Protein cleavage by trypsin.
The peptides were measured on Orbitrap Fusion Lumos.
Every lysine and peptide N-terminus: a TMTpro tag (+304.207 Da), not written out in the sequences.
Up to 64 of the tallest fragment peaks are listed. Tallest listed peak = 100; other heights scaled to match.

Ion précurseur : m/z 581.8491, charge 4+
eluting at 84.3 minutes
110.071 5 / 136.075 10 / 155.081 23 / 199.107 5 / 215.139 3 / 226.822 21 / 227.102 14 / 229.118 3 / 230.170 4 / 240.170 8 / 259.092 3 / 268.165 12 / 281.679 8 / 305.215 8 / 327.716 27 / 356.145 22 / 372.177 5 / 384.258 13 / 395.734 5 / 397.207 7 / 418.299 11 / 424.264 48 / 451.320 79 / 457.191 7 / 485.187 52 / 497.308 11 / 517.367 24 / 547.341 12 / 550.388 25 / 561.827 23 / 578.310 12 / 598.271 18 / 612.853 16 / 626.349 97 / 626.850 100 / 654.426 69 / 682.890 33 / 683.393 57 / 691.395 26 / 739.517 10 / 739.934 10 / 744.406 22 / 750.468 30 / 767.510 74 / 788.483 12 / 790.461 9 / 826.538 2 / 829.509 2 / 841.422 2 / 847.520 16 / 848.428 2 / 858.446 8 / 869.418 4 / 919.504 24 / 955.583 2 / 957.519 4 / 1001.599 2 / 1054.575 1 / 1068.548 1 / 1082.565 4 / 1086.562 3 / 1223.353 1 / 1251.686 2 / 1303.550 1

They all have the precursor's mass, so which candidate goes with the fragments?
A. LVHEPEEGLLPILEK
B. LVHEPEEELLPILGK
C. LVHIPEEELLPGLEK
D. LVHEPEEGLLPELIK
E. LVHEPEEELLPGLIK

The answer is C. Matched b and y fragment ions: 5 for A, 5 for B, 15 for C, 5 for D and 5 for E.

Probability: 0.99
Explained peaks: {"451.320": "y1", "750.468": "y4", "847.520": "y5", "424.264": "y5^2+", "418.299": "b1", "517.367": "b2", "654.426": "b3", "327.716": "b3^2+", "767.510": "b4", "384.258": "b4^2+", "497.308": "b6^2+", "561.827": "b7^2+", "1251.686": "b8", "626.349": "b8^2+", "682.890": "b9^2+", "281.679": "y2-H2O^2+", "829.509": "y5-H2O", "739.517": "a4", "155.081": "internal PG", "199.107": "internal PE-CO", "227.102": "internal PE", "259.092": "internal EE", "268.165": "internal LPG", "356.145": "internal PEE", "372.177": "internal EEL", "397.207": "internal PGLE", "485.187": "internal PEEE", "598.271": "internal PEEEL", "110.071": "imm H", "305.215": "cleaved tag", "626.850": "b8^2+ M+1"}